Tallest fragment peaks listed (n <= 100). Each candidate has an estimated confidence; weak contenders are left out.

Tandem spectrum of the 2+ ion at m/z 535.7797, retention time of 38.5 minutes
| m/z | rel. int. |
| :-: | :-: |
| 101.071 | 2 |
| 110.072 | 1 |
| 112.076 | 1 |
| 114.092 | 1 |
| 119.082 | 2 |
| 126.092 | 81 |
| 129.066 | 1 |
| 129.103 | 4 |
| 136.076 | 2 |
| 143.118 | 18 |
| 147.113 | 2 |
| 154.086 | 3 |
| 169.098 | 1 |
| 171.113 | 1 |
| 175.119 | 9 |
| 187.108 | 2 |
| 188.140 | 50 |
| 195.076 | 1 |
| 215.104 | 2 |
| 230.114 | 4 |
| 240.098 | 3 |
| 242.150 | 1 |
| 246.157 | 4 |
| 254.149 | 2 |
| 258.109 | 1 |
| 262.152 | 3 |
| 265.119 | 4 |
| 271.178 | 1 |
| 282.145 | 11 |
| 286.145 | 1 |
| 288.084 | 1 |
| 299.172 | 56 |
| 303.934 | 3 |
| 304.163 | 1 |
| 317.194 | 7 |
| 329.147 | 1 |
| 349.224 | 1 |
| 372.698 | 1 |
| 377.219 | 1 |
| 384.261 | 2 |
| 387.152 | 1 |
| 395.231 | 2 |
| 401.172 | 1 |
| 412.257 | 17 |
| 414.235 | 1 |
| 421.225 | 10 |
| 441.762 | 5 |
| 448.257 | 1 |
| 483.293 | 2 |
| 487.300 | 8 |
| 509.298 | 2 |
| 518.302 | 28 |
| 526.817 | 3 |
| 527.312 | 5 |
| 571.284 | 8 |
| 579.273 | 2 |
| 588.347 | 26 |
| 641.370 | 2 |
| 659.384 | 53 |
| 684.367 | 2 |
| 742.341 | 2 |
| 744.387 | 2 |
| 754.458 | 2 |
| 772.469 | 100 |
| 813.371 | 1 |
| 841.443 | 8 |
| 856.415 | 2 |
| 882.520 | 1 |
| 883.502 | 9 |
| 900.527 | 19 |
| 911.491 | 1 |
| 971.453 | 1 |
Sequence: TQPPTIEER (90%)
Modified residues: none
Molecular formula: C45H75N13O17
Error: +4.2 ppm
From protein: Peroxisomal biogenesis factor 39 (Pex39, Q9D727)
Observed mass: 1069.545 Da
Explained peaks: 299.172 a3 | 421.225 y7++ | 175.119 y1 | 841.443 y7 | 230.114 b2 | 101.071 Q immonium | 744.387 y6 | 304.163 y2 | 372.698 y6++
Likely co-fragmented peptide: VDGDLPPDSR (2+), giving 215.104 b2 | 262.152 y2 | 387.152 b4 | 571.284 y5 | 684.367 y6 | 856.415 y8

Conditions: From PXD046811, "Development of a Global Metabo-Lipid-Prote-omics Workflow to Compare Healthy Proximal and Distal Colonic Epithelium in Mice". Sample species: Mus musculus. Sample details: genotype: wild type; health: healthy. The proteins were cleaved with trypsin. Fragmentation was carried out by HCD, with Q Exactive HF-X as the instrument.